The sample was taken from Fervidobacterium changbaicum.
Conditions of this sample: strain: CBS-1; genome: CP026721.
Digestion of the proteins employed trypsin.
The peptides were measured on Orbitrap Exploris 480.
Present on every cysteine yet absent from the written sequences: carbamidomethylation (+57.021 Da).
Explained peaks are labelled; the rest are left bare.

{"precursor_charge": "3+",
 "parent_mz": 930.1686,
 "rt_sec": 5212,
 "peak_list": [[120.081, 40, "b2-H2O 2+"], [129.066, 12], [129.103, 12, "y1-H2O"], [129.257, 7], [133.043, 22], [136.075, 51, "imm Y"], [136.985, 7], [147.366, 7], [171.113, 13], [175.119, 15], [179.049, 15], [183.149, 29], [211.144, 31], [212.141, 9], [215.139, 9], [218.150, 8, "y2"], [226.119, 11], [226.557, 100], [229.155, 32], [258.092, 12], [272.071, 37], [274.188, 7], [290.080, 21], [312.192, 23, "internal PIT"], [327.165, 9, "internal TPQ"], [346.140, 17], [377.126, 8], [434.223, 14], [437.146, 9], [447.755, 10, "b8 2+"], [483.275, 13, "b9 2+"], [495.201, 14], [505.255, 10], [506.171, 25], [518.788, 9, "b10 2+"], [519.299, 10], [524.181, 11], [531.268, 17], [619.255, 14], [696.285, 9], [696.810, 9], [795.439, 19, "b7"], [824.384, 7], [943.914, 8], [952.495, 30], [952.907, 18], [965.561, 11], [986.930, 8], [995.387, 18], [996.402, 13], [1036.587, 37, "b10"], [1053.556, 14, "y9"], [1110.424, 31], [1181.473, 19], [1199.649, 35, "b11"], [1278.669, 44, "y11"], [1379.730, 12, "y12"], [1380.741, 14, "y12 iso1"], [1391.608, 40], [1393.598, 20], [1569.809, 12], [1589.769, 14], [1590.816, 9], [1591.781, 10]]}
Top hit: KQINPDVVAAYPITPQTPVVEYFAK (confidence 90%)
Chemical formula: C131H202N30O37 | Mass error: -0.3 ppm | Explained intensity: 30% | Bonds covered: 9 of 24 | Protein: Pyruvate synthase subunit PorA (porA, A0ABX5QS07) | Protein positions: 18-42 | Organism: Fervidobacterium changbaicum | Cleavage: one end was not made by the enzyme | Order not shown by the fragments: K1-V7, P12-I13, P15-Q16, T17-F23, A24-K25